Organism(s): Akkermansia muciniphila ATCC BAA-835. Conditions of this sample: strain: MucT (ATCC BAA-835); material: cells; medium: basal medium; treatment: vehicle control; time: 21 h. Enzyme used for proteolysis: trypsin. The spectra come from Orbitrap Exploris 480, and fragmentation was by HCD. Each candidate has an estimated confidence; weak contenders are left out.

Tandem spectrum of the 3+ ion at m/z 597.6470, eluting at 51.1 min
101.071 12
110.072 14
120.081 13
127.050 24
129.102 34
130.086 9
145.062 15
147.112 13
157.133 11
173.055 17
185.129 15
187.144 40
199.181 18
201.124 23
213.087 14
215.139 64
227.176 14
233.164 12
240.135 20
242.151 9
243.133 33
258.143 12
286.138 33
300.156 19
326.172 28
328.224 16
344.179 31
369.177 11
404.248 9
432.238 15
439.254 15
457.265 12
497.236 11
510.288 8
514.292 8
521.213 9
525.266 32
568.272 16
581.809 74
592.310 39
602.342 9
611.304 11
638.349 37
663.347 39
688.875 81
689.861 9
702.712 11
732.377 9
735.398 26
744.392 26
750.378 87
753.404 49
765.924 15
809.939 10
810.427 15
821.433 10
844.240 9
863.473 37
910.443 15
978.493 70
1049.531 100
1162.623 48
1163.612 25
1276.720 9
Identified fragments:
1049.53 → y10
750.38 → y7
688.88 → y13++
581.81 → y11++
978.49 → y9
215.14 → int TL
753.40 → y14++
1162.62 → y11
187.14 → int TL-CO
592.31 → y5
663.35 → y6
863.47 → y8
638.35 → y12++
129.10 → y1-H2O
243.13 → int LE
286.14 → b3
525.27 → y10++
344.18 → int LET
326.17 → int LET-H2O
744.39 → y14-H2O++
201.12 → int LS
300.16 → int LAD
199.18 → int LL-CO
173.06 → b2
328.22 → int TLL
432.24 → y8++
145.06 → a2
910.44 → b9-H2O
185.13 → int LA
227.18 → int LL
147.11 → y1
258.14 → a3
457.27 → int LETL
611.30 → b6-H2O
157.13 → int LA-CO
809.94 → y15++
130.09 → y1-NH3
732.38 → y7-H2O
404.25 → y3
Proposed peptide: GDLETLLADLSAGMKEK
Est. probability: 0.99
Next best: none
PTMs: none
Formula: C76H131N19O28S
Calculated monoisotopic mass: 1789.9132 Da
Mass error: +3.3 ppm
Explained intensity: 79%
Bonds covered: 13 of 16
Organism: Akkermansia muciniphila
Measured neutral mass: 1789.919 Da
Stretches of unproven order: G1-D2, G13-M14, K15-E16